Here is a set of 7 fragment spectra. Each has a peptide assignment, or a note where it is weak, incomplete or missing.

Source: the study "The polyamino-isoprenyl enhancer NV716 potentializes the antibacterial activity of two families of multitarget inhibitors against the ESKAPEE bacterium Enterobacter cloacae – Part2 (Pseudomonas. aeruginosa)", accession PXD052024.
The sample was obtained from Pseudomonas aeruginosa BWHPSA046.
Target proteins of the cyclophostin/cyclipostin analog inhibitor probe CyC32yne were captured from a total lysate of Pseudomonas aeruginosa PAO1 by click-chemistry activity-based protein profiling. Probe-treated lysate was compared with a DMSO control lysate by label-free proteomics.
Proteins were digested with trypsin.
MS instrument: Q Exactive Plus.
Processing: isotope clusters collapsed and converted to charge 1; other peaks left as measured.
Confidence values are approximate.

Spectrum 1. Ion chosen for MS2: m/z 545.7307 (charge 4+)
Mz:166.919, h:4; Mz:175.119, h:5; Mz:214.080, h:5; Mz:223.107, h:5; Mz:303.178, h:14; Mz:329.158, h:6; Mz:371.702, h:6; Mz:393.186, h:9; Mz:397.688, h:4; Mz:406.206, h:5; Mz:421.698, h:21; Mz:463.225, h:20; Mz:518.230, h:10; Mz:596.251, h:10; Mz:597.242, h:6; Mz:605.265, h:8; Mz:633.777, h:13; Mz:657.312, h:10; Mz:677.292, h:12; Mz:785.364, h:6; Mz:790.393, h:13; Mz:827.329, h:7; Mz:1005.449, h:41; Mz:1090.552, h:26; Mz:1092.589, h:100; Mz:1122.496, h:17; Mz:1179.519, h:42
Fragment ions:
- y1 +R, 175.119
- y4 +SGS, 406.206
- y5 +G, 463.225
- y6 +H[Carbamidomethyl], 657.312
- y6++, 329.158
- y7 +Q, 785.364
- y7++, 393.186
- y8++ +G, 421.698
- y9 +Y, 1005.449
- y11 +SS, 1179.519
- y12++ +S, 633.777
- y13++ +S, 677.292
- b6, 596.251
- b9 +SSG, 827.329
First choice: GEQHGSSSGSSSSYGQH[Carbamidomethyl]GSGSR
How sure: fairly high
Error: +1.2 ppm | Matched intensity: 48% | Taxon: Homo sapiens | Observed mass: 2178.894 Da

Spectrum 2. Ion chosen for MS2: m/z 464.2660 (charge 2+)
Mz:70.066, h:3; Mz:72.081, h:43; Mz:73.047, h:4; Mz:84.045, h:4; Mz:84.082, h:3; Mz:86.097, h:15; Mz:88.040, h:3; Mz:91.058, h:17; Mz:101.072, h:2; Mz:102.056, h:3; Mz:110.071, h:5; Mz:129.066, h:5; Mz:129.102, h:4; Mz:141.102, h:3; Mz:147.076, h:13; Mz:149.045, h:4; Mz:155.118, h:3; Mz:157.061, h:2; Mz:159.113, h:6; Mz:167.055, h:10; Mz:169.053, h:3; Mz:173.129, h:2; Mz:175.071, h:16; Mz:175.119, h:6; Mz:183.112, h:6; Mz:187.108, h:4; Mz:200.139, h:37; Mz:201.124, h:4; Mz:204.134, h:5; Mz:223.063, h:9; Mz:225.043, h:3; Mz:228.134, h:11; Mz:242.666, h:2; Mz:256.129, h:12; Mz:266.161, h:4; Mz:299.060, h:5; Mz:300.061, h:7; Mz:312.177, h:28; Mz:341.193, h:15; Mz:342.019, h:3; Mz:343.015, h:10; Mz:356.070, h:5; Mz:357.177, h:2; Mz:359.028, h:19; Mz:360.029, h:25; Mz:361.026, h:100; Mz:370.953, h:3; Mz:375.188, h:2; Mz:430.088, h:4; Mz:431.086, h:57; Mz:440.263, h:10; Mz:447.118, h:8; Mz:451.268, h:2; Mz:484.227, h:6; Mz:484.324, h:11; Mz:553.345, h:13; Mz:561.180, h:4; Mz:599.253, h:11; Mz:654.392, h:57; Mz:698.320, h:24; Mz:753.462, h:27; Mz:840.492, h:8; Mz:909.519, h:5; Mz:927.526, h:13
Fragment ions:
- y2 +H[Carbamidomethyl]K, 341.193
- y3 +V, 440.263
- y4 +L, 553.345
- y5 +T, 654.392
- y6 +V, 753.462
- y7 +S, 840.492
- b2 +SS, 175.071
- b4 +VT, 375.188
- y1-H2O, 129.102
- b2-H2O, 157.061
- b3-H2O, 256.129
- b4-H2O, 357.177
- a2, 147.076
- precursor, 927.526
- imm(V), 72.081
- imm(K-NH3), 84.082
- imm(L/I), 86.097
- imm(H), 110.071
First choice: SSVTLVH[Carbamidomethyl]K
How sure: medium
Also possible: SSVTLVHK[Carbamidomethyl] (very low)
Positional isomers that this scan does not fully resolve.
Observed mass: 926.517 Da

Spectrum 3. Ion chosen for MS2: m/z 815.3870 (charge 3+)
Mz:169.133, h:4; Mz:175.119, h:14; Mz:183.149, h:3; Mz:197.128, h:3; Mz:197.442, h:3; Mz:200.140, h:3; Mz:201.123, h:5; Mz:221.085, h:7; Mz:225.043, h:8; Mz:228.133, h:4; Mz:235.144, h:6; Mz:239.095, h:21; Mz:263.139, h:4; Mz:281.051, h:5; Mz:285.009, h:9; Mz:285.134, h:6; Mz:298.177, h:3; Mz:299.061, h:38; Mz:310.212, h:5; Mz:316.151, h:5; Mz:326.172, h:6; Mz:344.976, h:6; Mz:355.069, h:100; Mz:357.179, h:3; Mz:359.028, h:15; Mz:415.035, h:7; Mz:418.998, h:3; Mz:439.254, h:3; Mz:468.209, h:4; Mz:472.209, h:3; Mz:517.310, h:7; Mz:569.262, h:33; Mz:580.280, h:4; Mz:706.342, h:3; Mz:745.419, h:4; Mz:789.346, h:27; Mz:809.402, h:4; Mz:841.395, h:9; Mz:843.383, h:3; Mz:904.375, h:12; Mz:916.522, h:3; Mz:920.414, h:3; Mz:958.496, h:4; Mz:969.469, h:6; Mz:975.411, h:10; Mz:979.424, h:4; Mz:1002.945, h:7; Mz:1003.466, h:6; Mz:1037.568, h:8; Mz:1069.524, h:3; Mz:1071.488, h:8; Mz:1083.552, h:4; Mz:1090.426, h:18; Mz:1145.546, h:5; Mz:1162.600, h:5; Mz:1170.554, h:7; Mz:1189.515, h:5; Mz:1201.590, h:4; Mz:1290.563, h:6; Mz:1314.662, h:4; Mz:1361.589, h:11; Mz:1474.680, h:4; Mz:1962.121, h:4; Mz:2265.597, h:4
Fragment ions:
- y1 +R, 175.119
- y3 +HC[Carbamidomethyl], 472.209
- y4 +P, 569.262
- y4++, 285.134
- y6 +GY, 789.346
- y7 +D, 904.375
- y8 +A, 975.411
- y9 +D, 1090.426
- y10 +V, 1189.515
- y11 +T, 1290.563
- y12 +A, 1361.589
- y13 +L, 1474.680
- y18++, 1002.945
- b3 +LPV, 310.212
- b4 +E, 439.254
- b9, 969.469
- a2, 183.149
- int TVD, 316.151
- int PVE, 326.172
First choice: LPVEPNAM[Oxidation]TLATVDADGYPHC[Carbamidomethyl]R via the M+1 peak
How sure: high
Matched intensity: 33% | Taxon: Pseudomonas aeruginosa | Observed mass: 2443.139 Da (M+1 peak)

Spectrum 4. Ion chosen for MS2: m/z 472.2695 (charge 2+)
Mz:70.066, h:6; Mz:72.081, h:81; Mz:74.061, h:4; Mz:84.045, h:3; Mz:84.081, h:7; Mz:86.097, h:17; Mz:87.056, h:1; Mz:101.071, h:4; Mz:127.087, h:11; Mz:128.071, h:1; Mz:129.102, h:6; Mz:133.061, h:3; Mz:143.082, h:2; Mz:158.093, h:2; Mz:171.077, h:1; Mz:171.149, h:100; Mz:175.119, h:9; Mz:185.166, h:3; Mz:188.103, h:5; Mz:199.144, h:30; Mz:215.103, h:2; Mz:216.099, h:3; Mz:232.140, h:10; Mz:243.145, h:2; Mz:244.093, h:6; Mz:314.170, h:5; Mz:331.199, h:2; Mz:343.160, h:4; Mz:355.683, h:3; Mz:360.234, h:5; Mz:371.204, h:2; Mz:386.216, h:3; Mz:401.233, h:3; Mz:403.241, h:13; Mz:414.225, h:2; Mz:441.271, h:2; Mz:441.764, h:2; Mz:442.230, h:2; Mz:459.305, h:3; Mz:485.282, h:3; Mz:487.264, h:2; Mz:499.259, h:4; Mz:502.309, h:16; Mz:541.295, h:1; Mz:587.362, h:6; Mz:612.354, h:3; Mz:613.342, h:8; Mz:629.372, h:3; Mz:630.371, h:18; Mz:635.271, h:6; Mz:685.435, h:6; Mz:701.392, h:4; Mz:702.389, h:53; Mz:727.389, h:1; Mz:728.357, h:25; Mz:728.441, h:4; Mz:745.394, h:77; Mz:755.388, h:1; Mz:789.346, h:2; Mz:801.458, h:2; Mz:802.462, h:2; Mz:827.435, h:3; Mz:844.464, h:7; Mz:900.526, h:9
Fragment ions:
- y1 +R, 175.119
- y2 +G, 232.140
- y3 +K[Carbamyl], 403.241
- y4 +V, 502.309
- y5 +Q, 630.371
- y6 +D, 745.394
- y7 +V, 844.464
- b2 +VV, 199.144
- b3 +D, 314.170
- b4 +Q, 442.230
- b5 +V, 541.295
- y1-NH3, 158.093
- y3-NH3, 386.216
- y4-NH3, 485.282
- y4-NH3++, 243.145
- y5-NH3, 613.342
- y6-H2O, 727.389
- y7-NH3, 827.435
- y7-NH3++, 414.225
- a2, 171.149
- int VD, 215.103
- int DQ-CO, 216.099
- int DQ, 244.093
- int VDQ, 343.160
- imm(V), 72.081
- imm(Q-NH3), 84.045
- imm(Q), 101.071
First choice: VVDQVK[Carbamyl]GR
How sure: fairly high
Error: -0.2 ppm | Matched intensity: 65% | Taxon: Pseudomonas aeruginosa | Observed mass: 942.524 Da

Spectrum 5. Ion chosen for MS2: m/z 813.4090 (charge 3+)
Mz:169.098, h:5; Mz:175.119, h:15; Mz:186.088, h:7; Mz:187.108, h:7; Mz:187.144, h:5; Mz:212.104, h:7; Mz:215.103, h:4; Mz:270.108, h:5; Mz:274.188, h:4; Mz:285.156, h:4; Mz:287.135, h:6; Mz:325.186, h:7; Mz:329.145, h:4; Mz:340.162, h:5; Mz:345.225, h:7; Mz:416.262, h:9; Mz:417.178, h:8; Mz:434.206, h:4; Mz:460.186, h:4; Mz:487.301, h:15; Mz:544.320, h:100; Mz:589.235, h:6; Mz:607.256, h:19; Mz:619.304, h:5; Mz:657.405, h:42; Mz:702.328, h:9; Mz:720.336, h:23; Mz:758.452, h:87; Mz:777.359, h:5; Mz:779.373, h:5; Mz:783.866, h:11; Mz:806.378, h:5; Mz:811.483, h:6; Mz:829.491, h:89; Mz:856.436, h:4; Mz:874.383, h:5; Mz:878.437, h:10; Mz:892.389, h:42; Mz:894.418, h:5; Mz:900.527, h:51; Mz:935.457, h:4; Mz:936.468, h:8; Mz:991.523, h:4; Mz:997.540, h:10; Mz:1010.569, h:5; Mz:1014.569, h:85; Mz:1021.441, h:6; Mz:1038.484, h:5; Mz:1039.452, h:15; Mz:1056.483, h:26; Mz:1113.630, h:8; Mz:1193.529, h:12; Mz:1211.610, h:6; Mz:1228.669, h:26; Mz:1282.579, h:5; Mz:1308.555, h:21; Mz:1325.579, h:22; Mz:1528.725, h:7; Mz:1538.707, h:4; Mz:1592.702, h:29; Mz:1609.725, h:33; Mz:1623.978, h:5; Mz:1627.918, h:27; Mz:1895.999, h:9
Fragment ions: none made
First choice: not identified
Observed mass: 2437.205 Da

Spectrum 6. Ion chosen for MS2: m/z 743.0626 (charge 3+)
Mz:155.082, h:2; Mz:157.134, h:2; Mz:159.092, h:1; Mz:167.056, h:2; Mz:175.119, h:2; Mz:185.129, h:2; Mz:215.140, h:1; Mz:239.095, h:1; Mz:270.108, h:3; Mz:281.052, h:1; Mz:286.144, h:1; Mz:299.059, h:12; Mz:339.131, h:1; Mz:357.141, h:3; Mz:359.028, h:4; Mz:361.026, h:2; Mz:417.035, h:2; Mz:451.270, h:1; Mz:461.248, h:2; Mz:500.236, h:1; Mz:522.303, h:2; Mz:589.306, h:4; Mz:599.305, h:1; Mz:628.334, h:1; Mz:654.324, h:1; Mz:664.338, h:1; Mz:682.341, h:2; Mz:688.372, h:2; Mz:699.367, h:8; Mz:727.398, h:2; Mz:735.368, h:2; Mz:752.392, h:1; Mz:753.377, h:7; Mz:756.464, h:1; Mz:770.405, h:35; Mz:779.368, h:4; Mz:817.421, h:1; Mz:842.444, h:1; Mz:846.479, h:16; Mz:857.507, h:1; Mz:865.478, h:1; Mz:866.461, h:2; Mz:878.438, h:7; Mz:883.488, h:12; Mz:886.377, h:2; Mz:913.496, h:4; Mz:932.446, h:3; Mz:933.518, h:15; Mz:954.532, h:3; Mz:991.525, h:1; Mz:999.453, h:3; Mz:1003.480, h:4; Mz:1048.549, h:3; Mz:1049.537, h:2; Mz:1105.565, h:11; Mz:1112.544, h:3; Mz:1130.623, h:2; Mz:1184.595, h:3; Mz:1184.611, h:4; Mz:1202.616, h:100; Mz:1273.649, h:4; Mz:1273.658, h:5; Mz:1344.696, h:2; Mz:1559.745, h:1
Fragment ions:
- y1 +R, 175.119
- y3 +LY, 451.270
- y4 +A, 522.303
- y7 +PNL, 846.479
- y8 +S, 933.518
- y9 +D, 1048.549
- y10 +G, 1105.565
- y11 +P, 1202.616
- y12 +A, 1273.649
- y13 +A, 1344.696
- b5, 628.334
- b6 +A, 699.367
- b7 +A, 770.405
- b8 +L, 883.488
- b9 +A, 954.532
- y11-H2O, 1184.611
- y13-NH3++, 664.338
- b6-NH3, 682.341
- b7-H2O, 752.392
- b7-NH3, 753.377
- b8-H2O, 865.478
- b8-NH3, 866.461
- int PG, 155.082
- int LA-CO, 157.134
- int LA, 185.129
- int PGD, 270.108
- int PGDS, 357.141
First choice: K[Carbamyl]VDELAALAAPGDSPNLALYR
How sure: low
Also possible: [Carbamyl]-KVDELAALAAPGDSPNLALYR (very low)
Positional isomers that this scan does not fully resolve.
Observed mass: 2226.166 Da

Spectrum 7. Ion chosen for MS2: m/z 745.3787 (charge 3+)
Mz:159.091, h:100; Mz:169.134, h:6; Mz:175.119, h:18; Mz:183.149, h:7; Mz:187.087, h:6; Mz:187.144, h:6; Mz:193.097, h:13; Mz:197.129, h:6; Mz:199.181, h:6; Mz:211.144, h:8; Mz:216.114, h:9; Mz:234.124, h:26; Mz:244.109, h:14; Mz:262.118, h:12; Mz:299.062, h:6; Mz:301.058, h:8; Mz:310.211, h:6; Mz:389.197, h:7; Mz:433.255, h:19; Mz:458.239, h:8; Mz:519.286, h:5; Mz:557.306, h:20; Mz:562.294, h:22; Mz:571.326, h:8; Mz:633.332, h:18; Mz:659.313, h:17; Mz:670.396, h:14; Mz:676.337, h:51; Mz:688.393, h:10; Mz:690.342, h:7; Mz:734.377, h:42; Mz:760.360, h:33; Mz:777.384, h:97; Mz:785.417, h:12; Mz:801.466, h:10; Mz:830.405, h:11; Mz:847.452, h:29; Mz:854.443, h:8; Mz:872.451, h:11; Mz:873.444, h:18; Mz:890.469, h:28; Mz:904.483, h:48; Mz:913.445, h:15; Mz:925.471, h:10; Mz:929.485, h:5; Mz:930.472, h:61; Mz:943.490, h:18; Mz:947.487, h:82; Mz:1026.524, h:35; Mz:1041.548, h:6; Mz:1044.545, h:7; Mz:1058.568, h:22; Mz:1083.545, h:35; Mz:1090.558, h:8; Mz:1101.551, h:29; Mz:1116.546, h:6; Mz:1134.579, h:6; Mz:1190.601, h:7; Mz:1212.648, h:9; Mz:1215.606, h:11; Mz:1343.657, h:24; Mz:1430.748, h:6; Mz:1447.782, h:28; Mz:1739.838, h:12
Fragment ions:
- y1 +R, 175.119
- y3 +SK[Carbamyl], 433.255
- y4 +E, 562.294
- y5 +N, 676.337
- y6 +T, 777.384
- y6++, 389.197
- y7 +L, 890.469
- y8 +G, 947.487
- y10 +GW, 1190.601
- b2 +IP, 211.144
- b3 +V, 310.211
- b5 +FN, 571.326
- b6 +V, 670.396
- b7 +D, 785.417
- b8 +S, 872.451
- b9 +A, 943.490
- b10 +T, 1044.545
- b11 +G, 1101.551
- y5-NH3, 659.313
- y6-NH3, 760.360
- y7-NH3, 873.444
- y8-H2O, 929.485
- y8-NH3, 930.472
- y9-NH3, 1116.546
- b8-H2O, 854.443
- b9-H2O, 925.471
- b10-H2O, 1026.524
- b11-H2O, 1083.545
- a2, 183.149
- int PV-CO, 169.134
- int PV, 197.129
- int GW-CO, 216.114
- int FN-CO, 234.124
- int GW, 244.109
- int FN, 262.118
- int PVFN, 458.239
- int PVFNV, 557.306
- imm(W), 159.091
First choice: IPVFNVDSATGWGLTNESK[Carbamyl]R
How sure: fairly high
Error: +0.7 ppm | Matched intensity: 70% | Taxon: Pseudomonas aeruginosa | Observed mass: 2233.114 Da